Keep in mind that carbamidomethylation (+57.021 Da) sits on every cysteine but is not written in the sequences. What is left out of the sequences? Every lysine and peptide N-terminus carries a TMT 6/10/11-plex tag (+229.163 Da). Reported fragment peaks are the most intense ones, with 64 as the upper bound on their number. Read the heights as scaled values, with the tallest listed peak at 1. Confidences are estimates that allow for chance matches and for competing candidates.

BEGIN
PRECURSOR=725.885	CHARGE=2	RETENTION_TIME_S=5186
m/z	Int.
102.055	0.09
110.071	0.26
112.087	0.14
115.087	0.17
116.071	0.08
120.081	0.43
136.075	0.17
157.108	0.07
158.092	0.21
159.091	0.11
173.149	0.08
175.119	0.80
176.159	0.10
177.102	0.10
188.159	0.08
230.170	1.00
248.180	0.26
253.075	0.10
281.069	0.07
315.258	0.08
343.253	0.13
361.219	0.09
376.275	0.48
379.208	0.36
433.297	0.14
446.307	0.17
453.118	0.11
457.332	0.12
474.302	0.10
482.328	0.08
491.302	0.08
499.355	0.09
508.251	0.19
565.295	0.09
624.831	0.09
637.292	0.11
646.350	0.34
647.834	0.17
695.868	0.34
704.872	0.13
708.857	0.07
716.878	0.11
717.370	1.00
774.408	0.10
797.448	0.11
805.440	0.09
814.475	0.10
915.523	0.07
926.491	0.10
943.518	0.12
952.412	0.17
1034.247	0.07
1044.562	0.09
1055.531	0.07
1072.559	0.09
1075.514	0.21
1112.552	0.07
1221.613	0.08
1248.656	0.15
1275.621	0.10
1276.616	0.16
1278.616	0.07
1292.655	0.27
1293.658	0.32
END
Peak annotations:
717.370	precursor-NH3++
230.170	cleaved tag
175.119	y1
120.081	imm F
379.208	y3
158.092	y1-NH3
508.251	y4
952.412	y7
112.087	imm R-NH3
343.253	b1
943.518	b5
716.878	precursor-H2O++
159.091	imm W
797.448	b4-NH3
637.292	y5
926.491	b5-NH3
814.475	b4
1072.559	b6
499.355	b2
102.055	imm E
1044.562	a6
565.295	b7++
315.258	a1
482.328	b2-NH3
1055.531	b6-NH3
915.523	a5
1112.552	b7-NH3
157.108	y1-H2O
Best hit: LRWEEEGFR
Conf.: near certain
Mods: only the fixed ones
Cleavages seen: 7 of 8
Organism: Mus musculus

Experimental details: Sample: Mus musculus. Conditions of this sample: material: primary lung fibroblasts; tmt channels: control, hypoosmotic, hyperosmotic, low temperature, high temperature (duplicates) mixed in one run. Protein digestion was performed with trypsin. Setup: Q Exactive, HCD.